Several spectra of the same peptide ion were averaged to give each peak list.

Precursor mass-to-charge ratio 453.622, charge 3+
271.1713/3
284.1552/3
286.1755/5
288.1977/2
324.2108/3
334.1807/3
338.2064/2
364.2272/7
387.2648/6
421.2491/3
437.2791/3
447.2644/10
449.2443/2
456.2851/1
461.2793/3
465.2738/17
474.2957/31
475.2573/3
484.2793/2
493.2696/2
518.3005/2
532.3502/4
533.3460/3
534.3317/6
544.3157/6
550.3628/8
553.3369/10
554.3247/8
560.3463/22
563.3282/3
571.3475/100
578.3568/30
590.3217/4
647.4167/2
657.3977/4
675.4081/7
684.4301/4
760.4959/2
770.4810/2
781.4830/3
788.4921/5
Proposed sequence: LLHTLPLPSVLR
Estimated probability: 0.99
PTMs: none; Molecular formula: C64H111N17O15; Theoretical neutral mass: 1357.8446 Da; Share of listed intensity explained: 87%; Backbone bonds with an ion: 8 of 11
Marked peaks: {"y2": 288.1977, "y3": 387.2648, "y4": 474.2957, "y5": 571.3475, "y5++": 286.1755, "y6": 684.4301, "y7": 781.4830, "b3": 364.2272, "b4": 465.2738, "b5": 578.3568, "b6": 675.4081, "b6++": 338.2064, "b7": 788.4921, "y2-NH3": 271.1713, "y4-H2O": 456.2851, "y5-H2O": 553.3369, "y5-NH3": 554.3247, "b4-H2O": 447.2644, "b5-H2O": 560.3463, "b6-H2O": 657.3977, "b7-H2O": 770.4810, "a4": 437.2791, "a5": 550.3628, "a6": 647.4167, "a7": 760.4959, "PSV internal": 284.1552, "HTLP internal": 449.2443}

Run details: The origin of the sample is Zea mays. Dissociation method: CID.